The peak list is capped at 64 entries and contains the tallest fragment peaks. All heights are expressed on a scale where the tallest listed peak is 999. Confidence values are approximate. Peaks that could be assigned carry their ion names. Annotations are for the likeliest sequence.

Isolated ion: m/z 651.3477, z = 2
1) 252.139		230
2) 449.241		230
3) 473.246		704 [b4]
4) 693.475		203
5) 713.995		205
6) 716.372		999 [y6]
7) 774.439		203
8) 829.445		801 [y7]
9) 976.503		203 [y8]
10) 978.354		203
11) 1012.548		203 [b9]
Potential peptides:
1) [-17.0265]-QITFLNAQIDR [0.90]
Mods: cyclisation to pyroglutamate on the N-terminus; Formula: C58H92N16O18; Intensity explained: 70%; Protein match: Regulator of G-protein signaling 6 (Rgs6, Q9Z2H2); Location: 264-274; Protein's organism: Mus musculus; Measured neutral mass: 1300.681 Da; Order not shown by the fragments: Q1-T3, N6-I9, D10-R11

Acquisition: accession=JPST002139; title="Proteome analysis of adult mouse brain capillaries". The sample comes from Mus musculus. Sample conditions: time: adult. Proteolysis was carried out with trypsin. Spectra from TripleTOF 5600.